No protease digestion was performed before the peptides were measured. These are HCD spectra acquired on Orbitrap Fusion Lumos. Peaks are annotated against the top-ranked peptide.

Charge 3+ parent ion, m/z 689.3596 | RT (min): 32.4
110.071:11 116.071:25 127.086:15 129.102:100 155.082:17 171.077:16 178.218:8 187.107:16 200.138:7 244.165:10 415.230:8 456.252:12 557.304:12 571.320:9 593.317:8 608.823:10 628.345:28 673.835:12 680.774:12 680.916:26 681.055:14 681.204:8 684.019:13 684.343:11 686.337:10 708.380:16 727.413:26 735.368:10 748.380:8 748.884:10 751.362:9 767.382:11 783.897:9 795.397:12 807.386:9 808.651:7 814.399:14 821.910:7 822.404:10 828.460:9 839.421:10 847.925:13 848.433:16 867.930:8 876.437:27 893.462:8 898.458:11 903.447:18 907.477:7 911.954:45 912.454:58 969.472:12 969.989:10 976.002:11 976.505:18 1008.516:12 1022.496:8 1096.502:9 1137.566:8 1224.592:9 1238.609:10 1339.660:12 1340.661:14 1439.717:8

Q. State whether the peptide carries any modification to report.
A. No, there is none to report.

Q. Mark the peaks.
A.
116.071,y1 +P
244.165,y2 +K
571.320,y6
708.380,y7 +H
907.477,y9 +AQ
1008.516,y10 +T
1137.566,y11 +E
1238.609,y12 +T
1339.660,y13 +T
415.230,b5
557.304,b7 +AA
628.345,b8 +A
727.413,b9 +V
828.460,b10 +T
748.380,b16++
783.897,b17++ +A
847.925,b18++ +Q
876.437,b19++ +G
911.954,b20++ +A
976.002,b21++ +K
456.252,b11-H2O++
839.421,b18-NH3++
867.930,b19-NH3++
903.447,b20-NH3++
200.138,internal AK
110.071,imm H
748.884,b16++ iso1
848.433,b18++ iso1
912.454,b20++ iso1
976.505,b21++ iso1
1340.661,y13 iso1

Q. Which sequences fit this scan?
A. KSGAAAAAVTTETAQHAQGAKP
Match probability: 0.99

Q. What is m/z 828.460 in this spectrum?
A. For m/z 828.460, the assignment is b10: the first 10 residues (KSGAAAAAVT), charge 1+.